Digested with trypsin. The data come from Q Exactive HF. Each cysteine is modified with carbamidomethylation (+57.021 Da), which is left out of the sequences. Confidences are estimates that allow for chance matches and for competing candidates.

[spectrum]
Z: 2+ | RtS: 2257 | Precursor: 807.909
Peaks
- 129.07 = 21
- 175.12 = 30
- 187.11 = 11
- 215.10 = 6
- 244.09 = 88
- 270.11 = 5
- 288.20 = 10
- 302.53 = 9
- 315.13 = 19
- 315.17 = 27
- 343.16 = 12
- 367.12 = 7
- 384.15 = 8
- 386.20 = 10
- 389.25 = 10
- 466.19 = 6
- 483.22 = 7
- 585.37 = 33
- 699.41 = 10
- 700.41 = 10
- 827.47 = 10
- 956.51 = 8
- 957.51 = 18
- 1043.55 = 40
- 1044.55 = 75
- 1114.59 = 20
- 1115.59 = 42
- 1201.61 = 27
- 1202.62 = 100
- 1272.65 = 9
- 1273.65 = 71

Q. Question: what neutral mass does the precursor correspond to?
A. Using (m/z − 1.00728) × 2, the mass is 1613.803 Da.

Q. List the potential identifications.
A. {"GADVASASEQNPVTLR": "confident, 99%"}

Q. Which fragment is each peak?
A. 175.12 (y1+), 288.20 (y2+), 389.25 (y3+), 585.37 (y5+), 699.41 (y6+), 827.47 (y7+), 956.51 (y8+), 1043.55 (y9+), 1114.59 (y10+), 1201.61 (y11+), 1272.65 (y12+), 129.07 (b2+), 244.09 (b3+), 343.16 (b4+), 483.22 (b6-H2O+), 315.17 (a4+), 187.11 (int DV-CO), 215.10 (int DV)

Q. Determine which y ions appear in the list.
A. y1, y2, y3, y5, y6, y7, y8, y9, y10, y11 and y12.